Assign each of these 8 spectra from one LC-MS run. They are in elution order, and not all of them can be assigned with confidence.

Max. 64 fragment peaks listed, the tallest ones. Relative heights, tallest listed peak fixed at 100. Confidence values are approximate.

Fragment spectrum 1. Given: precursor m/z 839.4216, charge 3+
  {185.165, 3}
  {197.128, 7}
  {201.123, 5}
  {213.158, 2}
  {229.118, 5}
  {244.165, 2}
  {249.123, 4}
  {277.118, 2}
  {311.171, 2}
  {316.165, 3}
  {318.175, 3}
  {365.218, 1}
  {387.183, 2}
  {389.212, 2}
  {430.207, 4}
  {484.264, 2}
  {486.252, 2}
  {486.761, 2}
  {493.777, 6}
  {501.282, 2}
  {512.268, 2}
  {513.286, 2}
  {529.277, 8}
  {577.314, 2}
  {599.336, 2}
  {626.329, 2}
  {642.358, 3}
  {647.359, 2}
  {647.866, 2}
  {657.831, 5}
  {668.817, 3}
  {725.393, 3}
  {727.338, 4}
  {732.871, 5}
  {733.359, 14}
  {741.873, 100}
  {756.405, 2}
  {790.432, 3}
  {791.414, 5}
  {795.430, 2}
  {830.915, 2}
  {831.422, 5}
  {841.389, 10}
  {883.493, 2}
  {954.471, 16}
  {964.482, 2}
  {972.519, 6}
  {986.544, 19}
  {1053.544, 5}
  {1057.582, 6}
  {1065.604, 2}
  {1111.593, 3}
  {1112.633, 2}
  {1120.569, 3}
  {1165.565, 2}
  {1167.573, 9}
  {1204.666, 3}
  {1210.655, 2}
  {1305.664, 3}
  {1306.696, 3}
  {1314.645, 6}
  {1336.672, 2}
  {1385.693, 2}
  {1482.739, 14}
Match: FEGPDMSLKGPGVDLPSVNLSMPK isolated at M+1
Confidence in the match: very low
Peak assignments:
| m/z | ion |
|---|---|
| 244.165 | y2 |
| 972.519 | y9 |
| 486.761 | y9++ |
| 277.118 | b2 |
| 249.123 | a2 |

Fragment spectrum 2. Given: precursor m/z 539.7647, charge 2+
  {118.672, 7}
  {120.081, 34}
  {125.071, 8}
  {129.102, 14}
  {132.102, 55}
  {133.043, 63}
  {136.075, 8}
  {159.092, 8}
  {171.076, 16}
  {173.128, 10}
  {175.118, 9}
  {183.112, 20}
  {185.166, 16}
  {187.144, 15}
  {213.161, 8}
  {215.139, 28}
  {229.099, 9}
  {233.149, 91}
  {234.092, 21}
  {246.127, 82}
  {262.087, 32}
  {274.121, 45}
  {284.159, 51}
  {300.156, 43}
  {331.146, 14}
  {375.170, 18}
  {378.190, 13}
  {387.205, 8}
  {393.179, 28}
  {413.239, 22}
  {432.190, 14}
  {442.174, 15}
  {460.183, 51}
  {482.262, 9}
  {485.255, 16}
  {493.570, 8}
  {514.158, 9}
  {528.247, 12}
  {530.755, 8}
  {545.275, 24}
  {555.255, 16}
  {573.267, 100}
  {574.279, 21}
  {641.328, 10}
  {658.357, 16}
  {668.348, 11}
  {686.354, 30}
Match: C[Carbamidomethyl]LGELIC[Carbamidomethyl]TL
Confidence in the match: high
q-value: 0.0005; Residues the ladder does not order: C1-L2
Peak assignments:
| m/z | ion |
|---|---|
| 132.102 | y1 |
| 233.149 | y2 |
| 393.179 | y3 |
| 274.121 | b2 |
| 331.146 | b3 |
| 460.183 | b4 |
| 573.267 | b5 |
| 686.354 | b6 |
| 215.139 | y2-H2O |
| 375.170 | y3-H2O |
| 442.174 | b4-H2O |
| 555.255 | b5-H2O |
| 668.348 | b6-H2O |
| 133.043 | a1 |
| 246.127 | a2 |
| 432.190 | a4 |
| 545.275 | a5 |
| 658.357 | a6 |
| 530.755 | prec-H2O++ |
| 234.092 | int C[Carbamidomethyl]T-CO |
| 262.087 | int C[Carbamidomethyl]T |
| 300.156 | int LGE |
| 387.205 | int LIC[Carbamidomethyl] |
| 413.239 | int LGEL |

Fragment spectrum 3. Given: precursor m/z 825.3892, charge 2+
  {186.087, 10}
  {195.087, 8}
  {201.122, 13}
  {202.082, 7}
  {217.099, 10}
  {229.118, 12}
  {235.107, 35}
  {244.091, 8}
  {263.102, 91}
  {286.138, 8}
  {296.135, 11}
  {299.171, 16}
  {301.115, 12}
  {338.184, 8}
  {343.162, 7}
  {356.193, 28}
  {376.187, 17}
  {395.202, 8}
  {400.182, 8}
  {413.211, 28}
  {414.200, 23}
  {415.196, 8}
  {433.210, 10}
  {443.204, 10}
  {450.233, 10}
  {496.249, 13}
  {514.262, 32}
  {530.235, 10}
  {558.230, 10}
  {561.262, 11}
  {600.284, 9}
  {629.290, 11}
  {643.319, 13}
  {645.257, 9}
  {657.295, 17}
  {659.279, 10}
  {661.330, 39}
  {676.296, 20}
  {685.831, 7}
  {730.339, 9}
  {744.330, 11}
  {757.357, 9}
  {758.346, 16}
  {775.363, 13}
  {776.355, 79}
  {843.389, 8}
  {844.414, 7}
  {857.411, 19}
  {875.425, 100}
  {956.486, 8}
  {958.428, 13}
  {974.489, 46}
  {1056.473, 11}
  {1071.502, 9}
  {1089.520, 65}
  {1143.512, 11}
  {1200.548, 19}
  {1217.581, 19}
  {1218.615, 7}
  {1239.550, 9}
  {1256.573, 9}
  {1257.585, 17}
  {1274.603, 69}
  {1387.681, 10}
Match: FDLGQDVVDFTGHSL
Confidence in the match: high
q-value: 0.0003; Residues the ladder does not order: F1-D2, H13-L15
Peak assignments:
| m/z | ion |
|---|---|
| 356.193 | y3 |
| 413.211 | y4 |
| 514.262 | y5 |
| 661.330 | y6 |
| 776.355 | y7 |
| 875.425 | y8 |
| 974.489 | y9 |
| 1089.520 | y10 |
| 1217.581 | y11 |
| 1274.603 | y12 |
| 1387.681 | y13 |
| 263.102 | b2 |
| 376.187 | b3 |
| 433.210 | b4 |
| 561.262 | b5 |
| 676.296 | b6 |
| 775.363 | b7 |
| 201.122 | y2-H2O |
| 338.184 | y3-H2O |
| 395.202 | y4-H2O |
| 496.249 | y5-H2O |
| 643.319 | y6-H2O |
| 956.486 | y9-H2O |
| 1071.502 | y10-H2O |
| 1200.548 | y11-NH3 |
| 600.284 | y11-H2O++ |
| 1256.573 | y12-H2O |
| 1257.585 | y12-NH3 |
| 629.290 | y12-NH3++ |
| 685.831 | y13-NH3++ |
| 415.196 | b4-H2O |
| 757.357 | b7-H2O |
| 758.346 | b7-NH3 |
| 857.411 | b8-NH3 |
| 235.107 | a2 |
| 186.087 | int GQ |
| 195.087 | int GH |
| 229.118 | int DL |
| 244.091 | int QD |
| 286.138 | int DLG |
| 296.135 | int TGH |
| 299.171 | int LGQ |
| 301.115 | int GQD |
| 343.162 | int QDV |
| 400.182 | int GQDV |
| 414.200 | int DLGQ |
| 443.204 | int FTGH |

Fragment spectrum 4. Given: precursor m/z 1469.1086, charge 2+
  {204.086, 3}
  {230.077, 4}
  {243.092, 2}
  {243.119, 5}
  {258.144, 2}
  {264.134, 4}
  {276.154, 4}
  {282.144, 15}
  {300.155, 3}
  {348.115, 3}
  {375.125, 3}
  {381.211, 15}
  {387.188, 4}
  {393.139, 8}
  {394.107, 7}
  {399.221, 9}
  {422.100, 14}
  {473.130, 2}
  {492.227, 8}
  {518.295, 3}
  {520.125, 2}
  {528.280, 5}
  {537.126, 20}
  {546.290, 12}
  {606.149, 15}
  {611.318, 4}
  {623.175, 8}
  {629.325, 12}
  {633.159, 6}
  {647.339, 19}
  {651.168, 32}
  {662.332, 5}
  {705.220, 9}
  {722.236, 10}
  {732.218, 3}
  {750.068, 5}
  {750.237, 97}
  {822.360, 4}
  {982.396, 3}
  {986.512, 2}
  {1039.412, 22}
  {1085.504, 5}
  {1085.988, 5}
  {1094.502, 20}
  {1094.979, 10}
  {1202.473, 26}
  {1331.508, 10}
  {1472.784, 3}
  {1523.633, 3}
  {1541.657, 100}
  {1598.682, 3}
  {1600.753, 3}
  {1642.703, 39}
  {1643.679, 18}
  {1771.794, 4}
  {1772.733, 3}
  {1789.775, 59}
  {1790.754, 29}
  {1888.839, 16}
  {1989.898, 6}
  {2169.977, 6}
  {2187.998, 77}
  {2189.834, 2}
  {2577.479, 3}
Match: C[Pyro-carbamidomethyl]DYDNVPTTVFTPLEYGC[Carbamidomethyl]C[Carbamidomethyl]GLSEEK
Confidence in the match: medium
Peak assignments:
| m/z | ion |
|---|---|
| 276.154 | y2 |
| 492.227 | y4 |
| 662.332 | y6 |
| 822.360 | y7 |
| 982.396 | y8 |
| 1039.412 | y9 |
| 1202.473 | y10 |
| 1331.508 | y11 |
| 1541.657 | y13 |
| 1642.703 | y14 |
| 1789.775 | y15 |
| 1888.839 | y16 |
| 1989.898 | y17 |
| 2187.998 | y19 |
| 1094.502 | y19++ |
| 422.100 | b3 |
| 537.126 | b4 |
| 651.168 | b5 |
| 750.237 | b6 |
| 258.144 | y2-H2O |
| 387.188 | y3-H2O |
| 1523.633 | y13-H2O |
| 1772.733 | y15-NH3 |
| 2169.977 | y19-H2O |
| 1085.504 | y19-H2O++ |
| 1085.988 | y19-NH3++ |
| 633.159 | b5-H2O |
| 732.218 | b6-H2O |
| 394.107 | a3 |
| 623.175 | a5 |
| 230.077 | int DN |
| 282.144 | int PTT-H2O |
| 300.155 | int PTT |
| 393.139 | int YDN |
| 399.221 | int VPTT |
| 546.290 | int PTTVF |
| 647.339 | int PTTVFT |

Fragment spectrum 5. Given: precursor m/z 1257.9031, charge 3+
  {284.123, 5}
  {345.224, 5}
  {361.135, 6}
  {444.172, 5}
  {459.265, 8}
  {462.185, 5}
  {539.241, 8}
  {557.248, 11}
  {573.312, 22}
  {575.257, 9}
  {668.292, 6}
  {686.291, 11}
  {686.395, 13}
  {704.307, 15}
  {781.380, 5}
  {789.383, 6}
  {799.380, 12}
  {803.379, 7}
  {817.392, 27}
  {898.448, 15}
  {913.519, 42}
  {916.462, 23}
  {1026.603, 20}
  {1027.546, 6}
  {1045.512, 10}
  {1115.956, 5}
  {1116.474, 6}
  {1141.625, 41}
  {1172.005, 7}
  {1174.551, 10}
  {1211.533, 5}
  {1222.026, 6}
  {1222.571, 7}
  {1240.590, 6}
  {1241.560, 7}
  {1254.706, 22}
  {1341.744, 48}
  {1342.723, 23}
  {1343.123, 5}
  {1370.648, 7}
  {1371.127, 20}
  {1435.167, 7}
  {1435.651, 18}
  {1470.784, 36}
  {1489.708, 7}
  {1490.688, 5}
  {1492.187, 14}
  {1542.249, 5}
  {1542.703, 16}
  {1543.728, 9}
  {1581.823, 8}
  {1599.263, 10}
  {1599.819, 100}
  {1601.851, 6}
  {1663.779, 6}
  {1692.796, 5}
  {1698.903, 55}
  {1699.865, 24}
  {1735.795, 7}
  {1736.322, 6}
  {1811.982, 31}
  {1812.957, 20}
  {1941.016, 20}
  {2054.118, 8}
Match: DSVSGELTLEGGALVLADQ[Deamidated]GVC[Carbamidomethyl]C[Carbamidomethyl]IDEFDKMAEADR
Confidence in the match: medium
Peak assignments:
| m/z | ion |
|---|---|
| 1211.533 | y10 |
| 1115.956 | y19++ |
| 1222.026 | y21++ |
| 1371.127 | y25++ |
| 1435.651 | y26++ |
| 1492.187 | y27++ |
| 1542.703 | y28++ |
| 1599.263 | y29++ |
| 1663.779 | y30++ |
| 1735.795 | y32++ |
| 803.379 | y7-NH3 |
| 284.123 | b3-H2O |

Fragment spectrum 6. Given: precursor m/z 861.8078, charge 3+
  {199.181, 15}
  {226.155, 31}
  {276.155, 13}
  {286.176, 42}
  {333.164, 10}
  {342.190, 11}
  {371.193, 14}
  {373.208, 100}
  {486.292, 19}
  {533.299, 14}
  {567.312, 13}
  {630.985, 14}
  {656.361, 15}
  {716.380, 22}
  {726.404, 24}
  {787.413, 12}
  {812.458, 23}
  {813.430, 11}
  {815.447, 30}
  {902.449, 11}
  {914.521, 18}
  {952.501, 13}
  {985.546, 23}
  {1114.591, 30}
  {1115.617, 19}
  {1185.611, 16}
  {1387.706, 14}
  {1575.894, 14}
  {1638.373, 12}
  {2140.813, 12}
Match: TALLDAAGVASLLTTAEAVVTEIPKE
Confidence in the match: fairly high
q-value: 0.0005; Residues the ladder does not order: T1-L3, L4-A7, G8-V9, A10-A16, T21-E22, K25-E26
Peak assignments:
| m/z | ion |
|---|---|
| 276.155 | y2 |
| 373.208 | y3 |
| 486.292 | y4 |
| 716.380 | y6 |
| 815.447 | y7 |
| 914.521 | y8 |
| 985.546 | y9 |
| 1114.591 | y10 |
| 286.176 | b3 |
| 656.361 | b7 |
| 812.458 | b9 |
| 567.312 | b6-H2O |
| 952.501 | b11-H2O |
| 226.155 | int PK |
| 371.193 | int LDAA |

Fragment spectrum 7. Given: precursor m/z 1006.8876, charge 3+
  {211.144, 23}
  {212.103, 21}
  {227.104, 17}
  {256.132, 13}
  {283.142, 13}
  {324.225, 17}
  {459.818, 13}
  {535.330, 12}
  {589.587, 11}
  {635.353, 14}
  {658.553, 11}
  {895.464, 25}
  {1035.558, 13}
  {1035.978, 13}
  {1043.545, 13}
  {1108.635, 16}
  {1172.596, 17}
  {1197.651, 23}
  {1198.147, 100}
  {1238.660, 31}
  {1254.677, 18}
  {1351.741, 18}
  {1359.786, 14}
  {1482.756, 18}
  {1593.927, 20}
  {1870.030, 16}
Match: AASAPLLPEVEAYLQ[Deamidated]LLMVIFLMNSKR
Confidence in the match: medium
Next best: AASAPLLPEVEAYLQLLMVIFLMNSKR isolated at M+1 (very low)
A deamidated peptide is hard to tell from a heavier isotope of the unmodified one.
Peak assignments, assuming the first:
| m/z | ion |
|---|---|
| 895.464 | y7 |
| 1238.660 | y10 |
| 1351.741 | y11 |
| 1870.030 | y15 |
| 1035.558 | y17++ |
| 1198.147 | y20++ |
| 1254.677 | y21++ |
| 212.103 | b3-H2O |
| 283.142 | b4-H2O |
| 211.144 | int PL |
| 227.104 | int PE |
| 324.225 | int PLL |

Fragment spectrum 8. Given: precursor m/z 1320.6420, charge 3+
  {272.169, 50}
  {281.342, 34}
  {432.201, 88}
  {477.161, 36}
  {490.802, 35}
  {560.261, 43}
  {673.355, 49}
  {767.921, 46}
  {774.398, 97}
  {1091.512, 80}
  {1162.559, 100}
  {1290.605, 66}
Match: IDLPLPIVASNLMIEFADFYENYQASTETLQC[Carbamidomethyl]PR isolated at M+1
Confidence in the match: low
Peak assignments:
| m/z | ion |
|---|---|
| 272.169 | y2 |
| 432.201 | y3 |
| 560.261 | y4 |
| 673.355 | y5 |
| 774.398 | y6 |
| 1091.512 | y9 |
| 1162.559 | y10 |
| 1290.605 | y11 |

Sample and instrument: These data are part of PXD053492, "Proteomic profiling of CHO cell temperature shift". The sample under study is from Cricetulus griseus. Cells were lysed in RIPA buffer with sonication, then digested with trypsin by semi-automated SP3. Peptides were separated by nano C18 reversed-phase LC with a 150 min gradient and analysed by Orbitrap DDA (top 20 HCD) in positive mode. Sample conditions: strain: CHO-K1 (monoclonal antibody producing); material: cells; medium: SFM-II; treatment: temperature shift to 31 °C. Peptides were generated by digestion with trypsin. Fragmentation by HCD; spectra measured on Orbitrap Eclipse.